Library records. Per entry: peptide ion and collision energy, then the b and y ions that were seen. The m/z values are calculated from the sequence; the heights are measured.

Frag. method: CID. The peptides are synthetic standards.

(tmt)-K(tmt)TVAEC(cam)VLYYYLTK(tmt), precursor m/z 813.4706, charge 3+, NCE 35
376.276 [21](y1) 377.239 [4](y4^2+) 394.276 [3](b3^2+)
429.794 [3](b4^2+) 458.771 [3](y5^2+) 477.323 [46](y2)
494.316 [8](b5^2+) 574.331 [28](b6^2+) 587.428 [1](b1)
590.407 [44](y3) 623.865 [45](b7^2+) 680.407 [100](b8^2+)
753.471 [60](y4) 761.939 [83](b9^2+) 787.544 [2](b3)
790.915 [3](y10^2+) 843.470 [90](b10^2+) 858.581 [2](b4)
916.534 [51](y5) 925.002 [75](b11^2+) 926.492 [18](y13^2+)
981.544 [55](b12^2+) 987.624 [2](b5) 1032.068 [33](b13^2+)
1079.597 [32](y6) 1147.655 [1](b6) 1192.682 [13](y7)
1246.723 [5](b7) 1291.750 [1](y8) 1359.807 [6](b8)
1451.781 [2](y9) 1522.870 [2](b9)

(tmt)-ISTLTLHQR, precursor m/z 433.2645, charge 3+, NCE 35
175.119 [16](y1) 220.622 [51](y3^2+) 277.164 [27](y4^2+)
303.178 [52](y2) 327.688 [38](y5^2+) 343.254 [6](b1)
384.230 [8](y6^2+) 440.236 [100](y3) 478.270 [6](y8^2+)
498.308 [24](b7^2+) 531.334 [71](b3) 553.320 [72](y4)
562.337 [18](b8^2+) 644.418 [62](b4) 654.368 [64](y5)
745.466 [42](b5) 767.452 [2](y6) 858.550 [16](b6)

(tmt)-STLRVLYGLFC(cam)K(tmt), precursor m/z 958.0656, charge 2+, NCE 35
317.202 [5](b1) 376.276 [54](y1) 418.250 [12](b2)
531.334 [11](b3) 536.306 [55](y2) 560.340 [2](b8^2+)
616.882 [20](b9^2+) 683.375 [74](y3) 687.435 [33](b4)
690.416 [10](b10^2+) 692.902 [11](y9^2+) 749.444 [19](y10^2+)
770.431 [31](b11^2+) 786.503 [21](b5) 796.459 [24](y4)
799.968 [18](y11^2+) 853.480 [100](y5) 899.588 [47](b6)
1016.544 [71](y6) 1062.651 [35](b7) 1119.672 [15](b8)
1129.628 [60](y7) 1228.696 [44](y8) 1232.756 [32](b9)
1379.825 [30](b10) 1384.797 [7](y9) 1497.881 [4](y10)
1539.855 [16](b11) 1598.929 [7](y11)

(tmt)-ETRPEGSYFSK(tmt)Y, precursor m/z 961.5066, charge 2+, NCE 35
359.213 [4](b1) 460.260 [5](b2) 539.339 [3](y2)
540.782 [1](y7^2+) 575.291 [3](b8^2+) 616.362 [9](b3)
626.371 [6](y3) 653.829 [3](y9^2+) 692.341 [2](b10^2+)
713.414 [2](b4) 731.880 [9](y10^2+) 773.440 [9](y4)
782.404 [100](y11^2+) 842.457 [26](b5) 870.970 [12](b11^2+)
899.478 [5](b6) 936.503 [3](y5) 1023.535 [2](y6)
1080.556 [28](y7) 1149.574 [2](b8) 1296.642 [3](b9)
1306.652 [21](y9) 1383.674 [2](b10) 1563.800 [2](y11)

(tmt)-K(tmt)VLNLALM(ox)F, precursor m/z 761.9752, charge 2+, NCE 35
313.122 [7](y2) 426.206 [5](y3) 457.315 [14](b4^2+)
513.857 [21](b5^2+) 549.376 [88](b6^2+) 587.428 [5](b1)
605.918 [100](b7^2+) 679.436 [91](b8^2+) 686.497 [5](b2)
799.581 [7](b3) 913.624 [9](b4) 1026.708 [12](b5)
1097.745 [23](b6) 1210.829 [21](b7)

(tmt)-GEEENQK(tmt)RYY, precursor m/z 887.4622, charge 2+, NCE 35
287.192 [4](b1) 416.234 [29](b2) 493.785 [2](y5^2+)
501.246 [9](y3) 545.277 [33](b3) 550.806 [17](y6^2+)
615.327 [27](y7^2+) 637.343 [16](b7^2+) 674.319 [52](b4)
679.849 [64](y8^2+) 715.394 [100](b8^2+) 744.370 [7](y9^2+)
788.362 [48](b5) 796.925 [45](b9^2+) 858.503 [20](y4)
916.421 [10](b6) 986.562 [15](y5) 1100.605 [58](y6)
1229.648 [36](y7) 1273.679 [11](b7) 1358.690 [19](y8)
1487.733 [4](y9)

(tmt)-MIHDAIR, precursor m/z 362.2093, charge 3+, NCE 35
175.119 [10](y1) 288.203 [5](y2) 306.180 [41](b3^2+)
399.212 [6](b5^2+) 474.267 [100](y4) 611.354 [3](b3)